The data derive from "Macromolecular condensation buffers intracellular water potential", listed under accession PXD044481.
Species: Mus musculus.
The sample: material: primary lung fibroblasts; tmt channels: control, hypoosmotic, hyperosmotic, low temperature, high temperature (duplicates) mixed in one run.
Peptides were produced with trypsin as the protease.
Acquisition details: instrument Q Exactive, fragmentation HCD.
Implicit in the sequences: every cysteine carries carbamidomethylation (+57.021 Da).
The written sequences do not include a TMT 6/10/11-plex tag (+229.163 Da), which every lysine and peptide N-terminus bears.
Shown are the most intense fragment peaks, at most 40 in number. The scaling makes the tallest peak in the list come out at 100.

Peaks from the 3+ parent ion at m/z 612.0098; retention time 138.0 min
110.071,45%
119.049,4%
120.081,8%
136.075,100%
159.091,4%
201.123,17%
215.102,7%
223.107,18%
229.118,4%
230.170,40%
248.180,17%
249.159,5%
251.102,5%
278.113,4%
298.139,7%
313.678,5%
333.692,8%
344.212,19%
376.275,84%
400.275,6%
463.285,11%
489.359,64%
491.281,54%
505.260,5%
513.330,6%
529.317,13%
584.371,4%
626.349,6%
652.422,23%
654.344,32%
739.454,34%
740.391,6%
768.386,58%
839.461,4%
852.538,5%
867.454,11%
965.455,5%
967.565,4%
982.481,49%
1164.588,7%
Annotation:
  120.081 immonium F
  136.075 immonium Y
  201.123 int. IS
  215.102 int. VD
  223.107 int. SY-CO
  229.118 int. DI
  230.170 whole tag
  251.102 int. SY
  278.113 int. YN
  344.212 b1
  376.275 y1
  463.285 a2
  489.359 y2
  491.281 b2
  626.349 a3
  652.422 y3
  654.344 b3
  739.454 y4
  740.391 a4
  768.386 b4
  839.461 a5
  852.538 y5
  867.454 b5
  965.455 b6-NH3
  967.565 y6
  982.481 b6
  1164.588 b8-H2O
Rank 1: NFYNVDISYLK (99%)
Modified residues: only the fixed ones
Mass error: -0.1 ppm
Share of listed intensity explained: 84%
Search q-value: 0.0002
Measured neutral mass: 1833.008 Da
Order not shown by the fragments: none